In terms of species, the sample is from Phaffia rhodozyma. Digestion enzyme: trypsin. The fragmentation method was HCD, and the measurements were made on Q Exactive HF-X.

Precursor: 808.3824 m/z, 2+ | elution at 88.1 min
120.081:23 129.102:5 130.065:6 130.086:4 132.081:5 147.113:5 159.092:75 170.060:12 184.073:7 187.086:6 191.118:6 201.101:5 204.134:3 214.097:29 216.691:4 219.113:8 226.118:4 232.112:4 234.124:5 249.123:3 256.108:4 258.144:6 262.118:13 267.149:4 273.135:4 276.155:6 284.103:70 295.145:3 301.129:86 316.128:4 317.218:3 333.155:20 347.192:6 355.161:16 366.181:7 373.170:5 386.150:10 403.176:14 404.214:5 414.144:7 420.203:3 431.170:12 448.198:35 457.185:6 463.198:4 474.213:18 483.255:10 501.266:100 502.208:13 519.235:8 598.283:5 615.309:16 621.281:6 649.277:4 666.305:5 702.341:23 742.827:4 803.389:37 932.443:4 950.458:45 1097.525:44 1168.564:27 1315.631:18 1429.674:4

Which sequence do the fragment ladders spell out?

The precursor ion (m/z 808.3824, charge 2+) has a neutral mass of 1614.750 Da.

y ladder (C-terminus first), start = water + proton (19.018):
y1 147.113: +128.095 = K
y2 276.155: +129.042 = E
y3 347.192: +71.037 = A
y4 404.214: +57.022 = G
y5 501.266: +97.052 = P
y6 615.309: +114.043 = N
y7 702.341: +87.032 = S
y8 803.389: +101.048 = T
y9 950.458: +147.069 = F
y10 1097.525: +147.067 = F
y11 1168.564: +71.039 = A
y12 1315.631: +147.067 = F
y13 1429.674: +114.043 = N
What remains between the final y ion and the whole peptide (MH+)? 186.08 = W

From a start of one proton (1.007), the b ions read from the N-terminal end:
b2 301.129: +300.122 = possibly H + Y, or N + W (order not shown)
b3 448.198: +147.069 = F
b4 519.235: +71.037 = A
b5 666.305: +147.070 = F

Match: WNFAFFTSNPGAEK, calculated mass 1614.747 Da.

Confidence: 99%
Identified fragments:
m/z 120.081: immonium F
m/z 129.102: y1-H2O
m/z 130.086: y1-NH3
m/z 147.113: y1
m/z 159.092: immonium W
m/z 191.118: int(FA-CO)
m/z 219.113: int(FA)
m/z 226.118: int(PGA)
m/z 234.124: int(NF-CO)
m/z 249.123: int(FT)
m/z 258.144: y2-H2O
m/z 262.118: int(NF)
m/z 267.149: int(FF-CO)
m/z 273.135: a2
m/z 276.155: y2
m/z 284.103: b2-NH3
m/z 295.145: int(FF)
m/z 301.129: b2
m/z 333.155: int(NFA)
m/z 347.192: y3
m/z 355.161: int(PGAE)
m/z 366.181: int(FAF)
m/z 404.214: y4
m/z 420.203: a3
m/z 431.170: b3-NH3
m/z 448.198: b3
m/z 483.255: y5-H2O
m/z 501.266: y5
m/z 502.208: b4-NH3
m/z 519.235: b4
m/z 598.283: y6-NH3
m/z 615.309: y6
m/z 649.277: b5-NH3
m/z 666.305: b5
m/z 702.341: y7
m/z 803.389: y8
m/z 932.443: y9-H2O
m/z 950.458: y9
m/z 1097.525: y10
m/z 1168.564: y11
m/z 1315.631: y12
m/z 1429.674: y13